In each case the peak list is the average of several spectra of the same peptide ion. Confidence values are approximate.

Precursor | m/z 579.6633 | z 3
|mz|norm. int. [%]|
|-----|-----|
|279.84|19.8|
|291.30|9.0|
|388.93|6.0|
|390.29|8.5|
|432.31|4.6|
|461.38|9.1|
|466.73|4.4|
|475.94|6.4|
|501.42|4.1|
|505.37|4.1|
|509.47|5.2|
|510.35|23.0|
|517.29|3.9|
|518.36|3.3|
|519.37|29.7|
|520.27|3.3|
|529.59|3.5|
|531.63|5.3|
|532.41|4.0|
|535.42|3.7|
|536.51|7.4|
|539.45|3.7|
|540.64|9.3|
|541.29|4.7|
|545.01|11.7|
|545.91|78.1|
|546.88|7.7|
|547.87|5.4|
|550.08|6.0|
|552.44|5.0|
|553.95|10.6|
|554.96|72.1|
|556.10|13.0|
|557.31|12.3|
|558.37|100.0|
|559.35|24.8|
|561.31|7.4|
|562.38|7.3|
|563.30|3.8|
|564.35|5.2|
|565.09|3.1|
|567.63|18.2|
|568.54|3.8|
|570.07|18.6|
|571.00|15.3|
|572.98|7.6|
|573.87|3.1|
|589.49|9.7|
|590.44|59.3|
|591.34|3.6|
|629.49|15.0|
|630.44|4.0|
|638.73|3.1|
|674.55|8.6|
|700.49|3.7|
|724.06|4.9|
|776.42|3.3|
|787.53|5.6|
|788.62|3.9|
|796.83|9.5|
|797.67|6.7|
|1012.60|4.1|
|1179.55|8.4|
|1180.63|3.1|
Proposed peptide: (+144.10)-EK(+144.10)TESSSAAPAVK(+144.10) (prob. 0.99)
Species: Arabidopsis thaliana
Order taken from the database: E1-T3
Labelled peaks: 291.30 is y1, 390.29 is y2, 461.38 is y3, 558.37 is y4, 279.84 is y4(2+), 629.49 is y5, 700.49 is y6, 787.53 is y7, 545.91 is y10(2+), 776.42 is b4, 432.31 is b5(2+), 475.94 is b6(2+), 519.37 is b7(2+), 554.96 is b8(2+), 1179.55 is b9, 590.44 is b9(2+), 674.55 is b11(2+), 510.35 is b7-H2O(2+), 559.35 is y4 M+1, 1180.63 is b9 M+1

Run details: Species of origin: Arabidopsis thaliana. Fragmentation was carried out by CID. The fragment scans are low resolution (about ±0.5 m/z).